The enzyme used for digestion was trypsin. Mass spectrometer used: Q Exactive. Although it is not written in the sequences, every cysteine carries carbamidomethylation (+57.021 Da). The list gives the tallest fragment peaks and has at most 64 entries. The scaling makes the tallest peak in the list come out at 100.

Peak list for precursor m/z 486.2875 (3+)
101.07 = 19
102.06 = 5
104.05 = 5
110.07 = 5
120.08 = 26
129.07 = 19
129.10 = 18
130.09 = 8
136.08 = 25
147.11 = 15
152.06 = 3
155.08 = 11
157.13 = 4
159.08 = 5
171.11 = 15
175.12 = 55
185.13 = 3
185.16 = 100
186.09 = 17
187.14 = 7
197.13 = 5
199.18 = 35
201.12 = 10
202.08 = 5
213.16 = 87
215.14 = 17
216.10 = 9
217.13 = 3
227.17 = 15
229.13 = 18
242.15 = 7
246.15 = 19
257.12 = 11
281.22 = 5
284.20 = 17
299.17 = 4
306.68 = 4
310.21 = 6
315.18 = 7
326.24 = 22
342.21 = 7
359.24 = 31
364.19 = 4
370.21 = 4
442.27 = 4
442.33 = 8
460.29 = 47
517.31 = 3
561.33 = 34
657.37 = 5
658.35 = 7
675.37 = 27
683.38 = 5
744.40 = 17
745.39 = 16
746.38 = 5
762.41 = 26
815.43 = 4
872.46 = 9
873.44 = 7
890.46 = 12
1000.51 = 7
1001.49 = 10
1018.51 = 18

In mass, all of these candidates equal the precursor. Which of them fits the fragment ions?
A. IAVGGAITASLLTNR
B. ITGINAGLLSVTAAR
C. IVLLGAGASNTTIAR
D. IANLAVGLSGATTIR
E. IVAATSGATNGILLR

C, sequence IVLLGAGASNTTIAR.

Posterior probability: 0.99
Annotation: 175.12: y_1, 246.15: y_2, 359.24: y_3, 460.29: y_4, 561.33: y_5, 675.37: y_6, 762.41: y_7, 890.46: y_9, 1018.51: y_11, 213.16: b_2, 326.24: b_3, 229.13: y_2-NH3, 342.21: y_3-NH3, 442.27: y_4-H2O, 658.35: y_6-NH3, 744.40: y_7-H2O, 745.39: y_7-NH3, 815.43: y_8-H2O, 872.46: y_9-H2O, 873.44: y_9-NH3, 1000.51: y_11-H2O, 1001.49: y_11-NH3, 185.16: a_2, 101.07: internal-GA-CO, 129.07: internal-GA, 157.13: internal-IA-CO, 159.08: internal-AS, 171.11: internal-LG, 185.13: internal-IA, 186.09: internal-GAG, 187.14: internal-TI-CO, 197.13: internal-TI-H2O, 199.18: internal-LL-CO, 202.08: internal-SN, 215.14: internal-TI, 216.10: internal-NT, 227.17: internal-LL, 242.15: internal-LGA, 257.12: internal-GAGA, 284.20: internal-LLG, 299.17: internal-LGAG